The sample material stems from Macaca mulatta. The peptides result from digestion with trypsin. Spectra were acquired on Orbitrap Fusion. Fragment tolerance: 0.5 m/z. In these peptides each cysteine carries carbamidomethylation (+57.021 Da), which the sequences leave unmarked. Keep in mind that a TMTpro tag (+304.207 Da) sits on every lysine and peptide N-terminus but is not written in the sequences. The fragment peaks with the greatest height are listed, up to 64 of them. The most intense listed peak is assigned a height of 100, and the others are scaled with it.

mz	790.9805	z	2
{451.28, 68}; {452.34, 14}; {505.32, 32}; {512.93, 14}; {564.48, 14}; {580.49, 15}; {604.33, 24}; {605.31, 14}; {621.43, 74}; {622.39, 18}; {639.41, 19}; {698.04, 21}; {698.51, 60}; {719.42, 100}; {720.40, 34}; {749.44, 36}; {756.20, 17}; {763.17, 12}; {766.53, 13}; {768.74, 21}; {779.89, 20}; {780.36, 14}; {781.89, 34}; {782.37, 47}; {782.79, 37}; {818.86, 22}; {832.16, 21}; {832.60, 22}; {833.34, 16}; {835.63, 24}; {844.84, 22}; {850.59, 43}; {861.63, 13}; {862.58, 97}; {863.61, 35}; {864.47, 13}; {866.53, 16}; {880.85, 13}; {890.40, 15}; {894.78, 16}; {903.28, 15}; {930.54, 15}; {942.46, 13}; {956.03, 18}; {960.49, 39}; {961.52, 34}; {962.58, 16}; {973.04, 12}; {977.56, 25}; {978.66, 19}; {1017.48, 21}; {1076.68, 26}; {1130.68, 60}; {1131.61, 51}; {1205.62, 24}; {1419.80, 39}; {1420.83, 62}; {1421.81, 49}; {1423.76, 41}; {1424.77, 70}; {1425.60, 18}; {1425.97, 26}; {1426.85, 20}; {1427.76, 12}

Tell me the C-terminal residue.
That is lysine (K).

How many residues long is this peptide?
Residue count: 9.

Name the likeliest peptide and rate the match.
AEVDLQGIK (0.99)

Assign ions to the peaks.
- b4, 719.42
- y5, 862.58
- y3, 621.43
- y1, 451.28
- b8, 1130.68
- b8+i, 1131.61
- prec-H2O(2+), 782.37
- b6, 960.49
- prec-NH3(2+), 782.79
- y4, 749.44
- y5+i, 863.61
- b4+i, 720.40
- b2, 505.32
- y7, 1076.68
- y6, 977.56
- b3, 604.33
- y8, 1205.62
- b5, 832.60
- b7, 1017.48
- y6+i, 978.66
- y3+i, 622.39
- y1+i, 452.34
- y2, 564.48
- b6-H2O, 942.46

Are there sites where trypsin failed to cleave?
No.